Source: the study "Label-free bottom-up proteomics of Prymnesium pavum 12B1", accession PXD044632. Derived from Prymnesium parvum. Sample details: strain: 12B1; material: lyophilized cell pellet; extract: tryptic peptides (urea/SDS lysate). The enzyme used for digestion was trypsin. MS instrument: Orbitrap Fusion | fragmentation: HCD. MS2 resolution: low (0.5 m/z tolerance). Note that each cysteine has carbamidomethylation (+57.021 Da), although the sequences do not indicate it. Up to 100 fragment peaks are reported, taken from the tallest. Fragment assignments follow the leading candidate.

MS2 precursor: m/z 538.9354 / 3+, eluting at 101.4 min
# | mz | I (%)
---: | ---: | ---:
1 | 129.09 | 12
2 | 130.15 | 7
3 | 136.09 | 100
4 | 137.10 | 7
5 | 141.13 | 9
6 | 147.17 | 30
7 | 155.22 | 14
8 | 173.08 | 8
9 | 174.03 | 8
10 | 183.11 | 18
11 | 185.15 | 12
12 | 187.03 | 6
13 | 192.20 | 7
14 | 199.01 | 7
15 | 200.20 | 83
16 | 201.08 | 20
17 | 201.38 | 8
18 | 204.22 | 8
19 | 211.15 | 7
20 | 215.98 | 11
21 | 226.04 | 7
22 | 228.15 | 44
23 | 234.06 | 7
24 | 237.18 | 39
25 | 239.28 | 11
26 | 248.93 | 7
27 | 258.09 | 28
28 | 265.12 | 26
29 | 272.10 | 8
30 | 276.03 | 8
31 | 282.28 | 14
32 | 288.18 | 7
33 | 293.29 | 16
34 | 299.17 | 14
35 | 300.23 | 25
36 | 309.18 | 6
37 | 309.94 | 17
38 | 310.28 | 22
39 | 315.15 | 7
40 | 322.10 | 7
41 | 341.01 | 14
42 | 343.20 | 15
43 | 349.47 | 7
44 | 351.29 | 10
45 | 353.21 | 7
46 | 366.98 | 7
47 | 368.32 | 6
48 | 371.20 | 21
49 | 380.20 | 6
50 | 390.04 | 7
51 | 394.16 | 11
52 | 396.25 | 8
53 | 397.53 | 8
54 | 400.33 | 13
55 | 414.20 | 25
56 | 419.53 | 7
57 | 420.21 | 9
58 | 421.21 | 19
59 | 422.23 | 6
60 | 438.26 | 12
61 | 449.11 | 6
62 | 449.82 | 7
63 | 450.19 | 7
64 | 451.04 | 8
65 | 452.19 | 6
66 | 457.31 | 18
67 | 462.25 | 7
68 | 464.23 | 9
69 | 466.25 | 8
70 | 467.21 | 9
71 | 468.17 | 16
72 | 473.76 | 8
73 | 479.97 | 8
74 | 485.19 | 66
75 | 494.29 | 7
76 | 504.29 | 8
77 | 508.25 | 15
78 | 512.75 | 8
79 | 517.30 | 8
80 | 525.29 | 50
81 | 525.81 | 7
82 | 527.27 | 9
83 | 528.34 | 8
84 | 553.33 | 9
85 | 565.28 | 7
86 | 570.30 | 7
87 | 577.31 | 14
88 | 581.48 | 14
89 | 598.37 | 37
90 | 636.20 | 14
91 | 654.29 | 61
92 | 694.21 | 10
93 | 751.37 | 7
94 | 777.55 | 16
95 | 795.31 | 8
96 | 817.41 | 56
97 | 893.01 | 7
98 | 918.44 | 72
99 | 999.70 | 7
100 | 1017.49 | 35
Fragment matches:
129.09	y1-H2O
136.09	Imm-Y
147.17	y1
200.20	a2
211.15	b2-NH3
228.15	b2
299.17	b3
310.28	y2
396.25	b4-H2O
414.20	b4
420.21	y3-H2O
421.21	y3-NH3
422.23	y3-NH3 M+1
438.26	y3
457.31	a5
467.21	b5-H2O
485.19	b5
508.25	y4-NH3
525.29	y4
570.30	a6
598.37	b6
654.29	y5
694.21	y12^2
817.41	y6
918.44	y7
1017.49	y8
Proposed peptide: NLADAIVTYESQYK
Estimated confidence: 99%
Modified residues: none | Formula: C72H111N17O25 | Theoretical neutral mass: 1613.7937 Da | Precursor error: -5.8 ppm | Matched intensity: 52% | Bonds covered: 12 of 13 | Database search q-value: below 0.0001 | Source protein: RNA helicase (AB1Y20_014677, A0AB34IDK0) | Taxon: Prymnesium parvum | Precursor neutral mass: 1613.784 Da | Order taken from the database: N1-L2